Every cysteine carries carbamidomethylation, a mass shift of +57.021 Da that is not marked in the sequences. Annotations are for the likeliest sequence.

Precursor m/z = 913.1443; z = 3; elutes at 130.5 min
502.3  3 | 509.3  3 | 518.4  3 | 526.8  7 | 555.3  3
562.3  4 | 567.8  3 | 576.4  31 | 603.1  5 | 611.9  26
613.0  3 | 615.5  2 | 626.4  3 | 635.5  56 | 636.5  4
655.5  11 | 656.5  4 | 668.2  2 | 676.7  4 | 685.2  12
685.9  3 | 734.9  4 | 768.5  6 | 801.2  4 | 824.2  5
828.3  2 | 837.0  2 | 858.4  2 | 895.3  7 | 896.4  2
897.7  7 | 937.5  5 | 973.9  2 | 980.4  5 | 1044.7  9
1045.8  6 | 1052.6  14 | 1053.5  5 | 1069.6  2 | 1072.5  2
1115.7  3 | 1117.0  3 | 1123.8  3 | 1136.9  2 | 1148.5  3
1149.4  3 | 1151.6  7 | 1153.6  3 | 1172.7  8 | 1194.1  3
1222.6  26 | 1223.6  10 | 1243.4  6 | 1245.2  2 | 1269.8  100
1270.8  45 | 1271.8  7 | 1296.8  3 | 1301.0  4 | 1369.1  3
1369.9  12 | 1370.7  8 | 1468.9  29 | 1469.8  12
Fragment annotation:
- y12, 1269.8
- y12++, 635.5
- y12 M+1, 1270.8
- b10++, 576.4
- b13, 1468.9
- b11, 1222.6
- b11++, 611.9
- b9, 1052.6
- b12, 1369.9
- b13 M+1, 1469.8
- y13++, 685.2
- y6, 655.5
- b11 M+1, 1223.6
- y9, 1044.7
- y11, 1172.7
- b12 M+1, 1370.7
- y8, 897.7
- b9++, 526.8
- b10, 1151.6
- y23++, 1243.4
- y9 M+1, 1045.8
- y7, 768.5
- b9 M+1, 1053.5
- b8, 937.5
- b13++, 734.9
- y6 M+1, 656.5
- y10, 1115.7
- y21++, 1136.9
Likeliest peptide: HDVNEDNIDVAFVPGAFEIPLVAKK, 0.99
Chemical formula: C125H193N31O38
Calculated mass: 2736.4123 Da
Precursor mass error: -0.4 ppm
Matched intensity: 80%
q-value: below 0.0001
Precursor neutral mass: 2736.411 Da
Residues the ladder does not order: H1-D2, V3-N4, E5-I8, P20-K25

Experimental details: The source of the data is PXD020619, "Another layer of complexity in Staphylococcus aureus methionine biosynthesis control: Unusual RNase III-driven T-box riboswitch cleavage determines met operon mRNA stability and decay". This one is from Staphylococcus aureus subsp. aureus str. Newman. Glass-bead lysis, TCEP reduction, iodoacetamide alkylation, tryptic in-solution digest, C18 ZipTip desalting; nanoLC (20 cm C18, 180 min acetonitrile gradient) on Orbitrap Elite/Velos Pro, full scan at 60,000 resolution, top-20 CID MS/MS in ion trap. The digest was prepared with trypsin. Precursor fragmentation: CID. Fragment masses are of low resolution, good to about 0.5 m/z.